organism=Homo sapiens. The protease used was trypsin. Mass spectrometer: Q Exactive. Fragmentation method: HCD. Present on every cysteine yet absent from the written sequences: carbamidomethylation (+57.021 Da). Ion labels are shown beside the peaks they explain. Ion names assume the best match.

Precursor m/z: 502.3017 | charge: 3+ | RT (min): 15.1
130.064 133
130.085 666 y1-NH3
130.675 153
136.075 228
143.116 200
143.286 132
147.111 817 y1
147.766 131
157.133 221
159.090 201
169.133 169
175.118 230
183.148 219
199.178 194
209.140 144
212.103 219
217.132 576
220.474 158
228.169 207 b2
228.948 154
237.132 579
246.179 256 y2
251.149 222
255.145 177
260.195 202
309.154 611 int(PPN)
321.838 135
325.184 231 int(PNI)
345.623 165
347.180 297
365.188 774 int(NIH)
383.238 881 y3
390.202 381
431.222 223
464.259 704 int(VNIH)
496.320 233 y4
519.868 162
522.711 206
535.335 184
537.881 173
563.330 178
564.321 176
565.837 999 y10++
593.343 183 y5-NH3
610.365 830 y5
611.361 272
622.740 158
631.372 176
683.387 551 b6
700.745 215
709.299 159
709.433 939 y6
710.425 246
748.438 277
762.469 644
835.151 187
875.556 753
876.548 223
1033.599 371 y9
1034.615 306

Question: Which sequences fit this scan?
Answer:
  VKFPPNIVNIHVK (prob. 99%)

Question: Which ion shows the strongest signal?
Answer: mz=565.837; ion=y10++; description=the last 10 residues (PPNIVNIHVK), charge 2+